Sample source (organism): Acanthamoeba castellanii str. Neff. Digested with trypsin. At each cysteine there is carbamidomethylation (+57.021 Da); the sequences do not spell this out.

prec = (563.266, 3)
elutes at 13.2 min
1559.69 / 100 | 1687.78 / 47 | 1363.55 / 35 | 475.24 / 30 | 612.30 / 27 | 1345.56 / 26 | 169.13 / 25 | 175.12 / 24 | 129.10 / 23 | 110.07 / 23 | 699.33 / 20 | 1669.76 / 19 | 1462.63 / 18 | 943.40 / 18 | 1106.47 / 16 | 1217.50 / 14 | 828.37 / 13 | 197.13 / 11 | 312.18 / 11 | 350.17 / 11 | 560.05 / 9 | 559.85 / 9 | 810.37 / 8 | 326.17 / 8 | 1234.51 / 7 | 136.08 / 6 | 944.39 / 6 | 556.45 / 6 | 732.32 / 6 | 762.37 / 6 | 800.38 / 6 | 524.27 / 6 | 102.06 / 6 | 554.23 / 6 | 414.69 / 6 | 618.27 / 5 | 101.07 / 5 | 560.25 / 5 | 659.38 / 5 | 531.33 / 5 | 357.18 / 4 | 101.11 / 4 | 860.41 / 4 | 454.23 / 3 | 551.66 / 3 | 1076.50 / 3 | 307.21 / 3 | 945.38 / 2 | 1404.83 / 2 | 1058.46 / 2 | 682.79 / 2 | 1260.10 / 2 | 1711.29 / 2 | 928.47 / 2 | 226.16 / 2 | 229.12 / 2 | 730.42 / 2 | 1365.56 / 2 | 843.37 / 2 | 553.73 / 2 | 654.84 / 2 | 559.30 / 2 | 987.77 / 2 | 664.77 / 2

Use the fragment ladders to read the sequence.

A neutral mass of 1686.776 Da follows from the precursor at m/z 563.266 with charge 3+.

y series from the C-terminal end, starting value H2O + H+ (19.018):
y1 175.12: +156.10 = R
y2 312.18: +137.06 = H
y3 475.24: +163.06 = Y
y4 612.30: +137.06 = H
y5 699.33: +87.03 = S
y6 828.37: +129.04 = E
y7 943.40: +115.03 = D
y8 1106.47: +163.07 = Y
y10 1363.55: +257.08 = possibly C(+57.02) + P (order not shown)
y11 1462.63: +99.08 = V
y12 1559.69: +97.06 = P
From the last y ion to the intact peptide (MH+): 128.09 = K

Starting from a proton (1.007), the b series reads from the N-terminus:
b2 226.16: +225.15 = possibly K + P (order not shown)
b(n) 860.41: +634.25 = an unresolved gap
b(n) 1076.50: +216.09 = possibly D + T, or E + S (order not shown)

These steps get as far as KPV[gap 257.08]YDESHYHR, leaving the gaps open.

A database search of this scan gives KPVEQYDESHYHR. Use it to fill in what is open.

- EQ: calculated 257.101, observed 257.08
Its calculated mass is 1686.775 Da, and the precursor gives 1686.776.

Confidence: very strong, 99%
Assigned peaks: 1559.69 y12 | 1687.78 p | 1363.55 y10 | 475.24 y3 | 612.30 y4 | 1345.56 y10-H2O | 169.13 int PV-CO | 175.12 y1 | 110.07 immonium H | 699.33 y5 | 1462.63 y11 | 943.40 y7 | 1106.47 y8 | 1217.50 y9-NH3 | 828.37 y6 | 197.13 int PV | 312.18 y2 | 350.17 y5^2 | 810.37 y6-H2O | 326.17 int PVE | 1234.51 y9 | 136.08 immonium Y | 732.32 int PVEQYD | 102.06 immonium E | 414.69 y6^2 | 101.07 immonium Q | 357.18 int VEQ | 101.11 a1 | 860.41 b7 | 1076.50 b9 | 307.21 b3-H2O | 226.16 b2 | 229.12 int VE | 553.73 y8^2